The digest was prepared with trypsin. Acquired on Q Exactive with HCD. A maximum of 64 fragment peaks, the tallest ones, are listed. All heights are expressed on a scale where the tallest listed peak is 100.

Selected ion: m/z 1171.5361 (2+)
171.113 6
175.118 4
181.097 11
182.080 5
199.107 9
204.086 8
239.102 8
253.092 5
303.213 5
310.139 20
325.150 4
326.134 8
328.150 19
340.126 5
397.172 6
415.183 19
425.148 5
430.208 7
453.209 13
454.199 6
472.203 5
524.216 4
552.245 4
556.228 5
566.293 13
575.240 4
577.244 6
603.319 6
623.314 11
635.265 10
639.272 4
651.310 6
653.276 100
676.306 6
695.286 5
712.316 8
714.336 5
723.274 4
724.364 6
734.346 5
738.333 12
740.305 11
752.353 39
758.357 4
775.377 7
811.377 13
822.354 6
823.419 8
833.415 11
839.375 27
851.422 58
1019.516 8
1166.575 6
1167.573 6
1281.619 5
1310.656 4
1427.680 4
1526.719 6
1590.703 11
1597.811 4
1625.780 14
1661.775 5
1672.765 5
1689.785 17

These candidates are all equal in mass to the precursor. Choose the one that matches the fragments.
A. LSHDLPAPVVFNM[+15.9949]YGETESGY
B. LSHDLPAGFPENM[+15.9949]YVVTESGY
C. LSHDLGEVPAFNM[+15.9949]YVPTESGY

Candidate C. b and y ions that find a matching peak: 6 for A, 6 for B and 16 for C.

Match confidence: almost certain, 99%
Peak annotations: 171.113 internal LG | 181.097 internal PT-H2O | 182.080 y1 | 199.107 internal PT | 239.102 y2 | 253.092 internal HD | 310.139 internal PTE-H2O | 326.134 y3 | 328.150 internal PTE | 340.126 internal SHD | 415.183 internal DLGE | 425.148 internal NM[+15.9949]Y | 430.208 internal PAFN | 453.209 b4 | 472.203 internal PTESG | 524.216 internal NM[+15.9949]YV | 556.228 y5 | 566.293 b5 | 577.244 internal PAFNM[+15.9949] | 623.314 b6 | 635.265 y6-H2O | 653.276 y6 | 714.336 b13 2+ | 724.364 a7 | 734.346 b7-H2O | 740.305 internal PAFNM[+15.9949]Y | 752.353 b7 | 833.415 b8-H2O | 851.422 b8 | 1019.516 b10 | 1166.575 b11 | 1167.573 b11 13C | 1427.680 b13 | 1526.719 y14-CH4SO | 1590.703 b14 | 1672.765 b15-NH3 | 1689.785 b15